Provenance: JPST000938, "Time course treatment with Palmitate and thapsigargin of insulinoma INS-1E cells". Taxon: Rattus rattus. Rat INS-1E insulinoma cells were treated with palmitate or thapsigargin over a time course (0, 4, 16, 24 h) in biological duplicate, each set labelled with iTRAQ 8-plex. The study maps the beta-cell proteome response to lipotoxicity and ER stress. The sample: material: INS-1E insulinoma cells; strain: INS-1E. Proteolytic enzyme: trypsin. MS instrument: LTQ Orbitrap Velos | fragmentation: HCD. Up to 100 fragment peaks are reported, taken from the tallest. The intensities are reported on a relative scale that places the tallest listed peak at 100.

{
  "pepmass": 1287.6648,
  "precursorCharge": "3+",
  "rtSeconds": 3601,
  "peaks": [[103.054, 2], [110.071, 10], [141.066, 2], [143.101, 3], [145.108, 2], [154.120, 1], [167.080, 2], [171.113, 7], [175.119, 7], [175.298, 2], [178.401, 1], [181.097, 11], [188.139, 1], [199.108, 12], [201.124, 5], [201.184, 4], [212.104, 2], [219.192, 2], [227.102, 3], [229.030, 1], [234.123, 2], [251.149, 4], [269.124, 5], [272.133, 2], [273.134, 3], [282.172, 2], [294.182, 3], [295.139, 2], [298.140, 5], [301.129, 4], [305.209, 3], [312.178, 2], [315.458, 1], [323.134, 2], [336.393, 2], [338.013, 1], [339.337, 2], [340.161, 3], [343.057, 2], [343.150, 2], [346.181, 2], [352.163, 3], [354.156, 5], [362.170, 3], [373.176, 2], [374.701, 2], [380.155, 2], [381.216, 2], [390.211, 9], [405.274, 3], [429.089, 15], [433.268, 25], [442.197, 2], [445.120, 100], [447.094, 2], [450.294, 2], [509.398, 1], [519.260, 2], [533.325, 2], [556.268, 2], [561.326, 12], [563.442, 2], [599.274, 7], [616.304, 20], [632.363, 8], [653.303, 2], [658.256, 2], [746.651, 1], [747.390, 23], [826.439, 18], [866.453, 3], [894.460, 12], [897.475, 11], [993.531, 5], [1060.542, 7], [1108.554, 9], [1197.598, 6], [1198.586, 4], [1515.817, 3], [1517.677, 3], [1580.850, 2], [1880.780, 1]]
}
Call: [iTRAQ8plex]-QQADFVDLSFPTISSTGPNGAIIHYAPIPETNR
Posterior probability: 90%
Mods: an iTRAQ 8-plex tag on the N-terminus | Chemical formula: C166[13C]7H266N45[15N]O54 | Matched intensity: 56% | Backbone bonds with an ion: 14 of 32 | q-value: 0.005
Matched peaks: imm. H (110.071), int PT-28 (171.113), y1 (175.119), int PT-18 (181.097), int PT (199.108), int LS (201.124), int PN (212.104), int PE (227.102), int IH (251.149), int GPN (269.124), y2-17 (272.133), int HY-28 (273.134), int HY (301.129), whole tag (305.209), int PNGA (340.161), int FPT (346.181), int DFV (362.170), y3-17 (373.176), y3 (390.211), a1 (405.274), b1 (433.268), int PETN (442.197), b2 (561.326), y5-17 (599.274), y5 (616.304), b3 (632.363), b4 (747.390), y7 (826.439), a5 (866.453), b5 (894.460), y8 (897.475), b6 (993.531), y9 (1060.542), b7 (1108.554), y10 (1197.598), y10 iso1 (1198.586)